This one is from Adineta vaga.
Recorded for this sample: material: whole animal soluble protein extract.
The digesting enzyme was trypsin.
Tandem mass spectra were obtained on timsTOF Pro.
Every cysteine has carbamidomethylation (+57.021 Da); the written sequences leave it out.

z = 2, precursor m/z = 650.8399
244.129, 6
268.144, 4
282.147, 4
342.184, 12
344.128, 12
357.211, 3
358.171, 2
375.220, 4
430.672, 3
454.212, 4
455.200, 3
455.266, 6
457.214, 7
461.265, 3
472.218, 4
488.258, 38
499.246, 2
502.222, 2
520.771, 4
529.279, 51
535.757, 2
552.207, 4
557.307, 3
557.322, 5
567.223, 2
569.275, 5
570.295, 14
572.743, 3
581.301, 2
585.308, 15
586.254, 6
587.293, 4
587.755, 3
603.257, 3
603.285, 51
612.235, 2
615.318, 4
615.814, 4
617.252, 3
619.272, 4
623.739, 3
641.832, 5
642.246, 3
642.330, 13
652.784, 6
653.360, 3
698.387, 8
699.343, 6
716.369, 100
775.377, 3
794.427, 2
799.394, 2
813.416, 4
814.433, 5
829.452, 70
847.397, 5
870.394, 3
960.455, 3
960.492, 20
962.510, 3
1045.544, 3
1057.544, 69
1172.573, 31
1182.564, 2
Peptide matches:
1. KDPMILDGQQR [0.99]
Modified residues: none; Formula: C54H93N17O18S; Explained intensity: 81%; Bond coverage: 7 of 10; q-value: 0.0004; Neutral mass: 1299.665 Da; Order taken from the database: G8-R11
Identified fragments: {"244.13": "b2", "342.18": "internal PMI", "344.13": "internal DPM", "454.21": "b4-H2O", "455.20": "b4-NH3", "455.27": "internal PMIL", "457.21": "internal DPMI", "472.22": "b4", "488.26": "y4", "529.28": "y9++", "570.30": "internal PMILD", "585.31": "b5", "586.25": "y5-NH3", "603.29": "y5", "641.83": "precursor-H2O++", "642.33": "precursor-NH3++", "698.39": "b6", "699.34": "y6-NH3", "716.37": "y6", "813.42": "b7", "829.45": "y7", "960.49": "y8", "1057.54": "y9", "1172.57": "y10"}